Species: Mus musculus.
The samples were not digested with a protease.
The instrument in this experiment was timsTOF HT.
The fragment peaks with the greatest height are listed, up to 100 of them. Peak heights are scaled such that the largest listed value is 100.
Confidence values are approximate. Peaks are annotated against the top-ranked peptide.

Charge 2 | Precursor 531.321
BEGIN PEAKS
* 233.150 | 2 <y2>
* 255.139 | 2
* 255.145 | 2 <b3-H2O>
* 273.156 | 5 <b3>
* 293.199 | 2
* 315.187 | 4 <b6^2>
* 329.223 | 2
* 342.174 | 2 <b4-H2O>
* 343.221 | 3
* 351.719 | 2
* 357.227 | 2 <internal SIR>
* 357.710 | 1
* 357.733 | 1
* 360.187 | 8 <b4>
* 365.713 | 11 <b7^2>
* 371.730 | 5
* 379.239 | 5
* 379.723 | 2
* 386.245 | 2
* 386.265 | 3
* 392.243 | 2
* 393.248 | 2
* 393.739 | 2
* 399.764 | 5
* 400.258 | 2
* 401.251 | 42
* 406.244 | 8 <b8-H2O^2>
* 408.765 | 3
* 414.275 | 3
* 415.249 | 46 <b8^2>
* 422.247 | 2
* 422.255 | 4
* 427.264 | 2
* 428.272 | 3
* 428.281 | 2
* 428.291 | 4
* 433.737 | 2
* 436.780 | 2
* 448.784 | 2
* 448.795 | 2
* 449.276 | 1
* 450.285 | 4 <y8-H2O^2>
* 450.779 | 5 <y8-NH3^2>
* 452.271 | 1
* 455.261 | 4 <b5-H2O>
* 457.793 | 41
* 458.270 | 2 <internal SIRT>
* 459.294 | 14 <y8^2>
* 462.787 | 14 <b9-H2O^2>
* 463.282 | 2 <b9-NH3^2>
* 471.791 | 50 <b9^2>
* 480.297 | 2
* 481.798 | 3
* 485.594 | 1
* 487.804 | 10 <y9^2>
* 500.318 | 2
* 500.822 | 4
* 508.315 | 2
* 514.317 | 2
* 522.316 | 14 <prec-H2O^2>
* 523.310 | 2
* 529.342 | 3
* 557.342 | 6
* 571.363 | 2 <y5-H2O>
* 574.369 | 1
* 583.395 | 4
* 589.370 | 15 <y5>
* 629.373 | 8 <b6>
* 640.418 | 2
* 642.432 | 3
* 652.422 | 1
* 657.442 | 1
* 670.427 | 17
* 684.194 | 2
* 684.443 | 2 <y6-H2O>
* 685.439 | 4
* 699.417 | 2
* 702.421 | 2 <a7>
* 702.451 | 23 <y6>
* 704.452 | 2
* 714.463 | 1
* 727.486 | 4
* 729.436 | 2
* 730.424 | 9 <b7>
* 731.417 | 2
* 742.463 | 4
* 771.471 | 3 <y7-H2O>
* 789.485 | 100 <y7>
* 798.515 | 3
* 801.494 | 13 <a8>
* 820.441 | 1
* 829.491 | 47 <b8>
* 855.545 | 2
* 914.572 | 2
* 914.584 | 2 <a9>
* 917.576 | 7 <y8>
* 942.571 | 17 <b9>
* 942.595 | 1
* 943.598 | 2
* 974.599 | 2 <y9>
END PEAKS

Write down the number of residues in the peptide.
Number of residues: 10.

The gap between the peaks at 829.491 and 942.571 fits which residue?
The residue matching the gap of 113.080 is leucine or isoleucine (L/I), residue mass 113.084.

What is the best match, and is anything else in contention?
SGKSIRTVLT, 99%

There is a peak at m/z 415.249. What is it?
Peak m/z 415.249 -> b8^2: the first 8 residues (SGKSIRTV), charge 2+.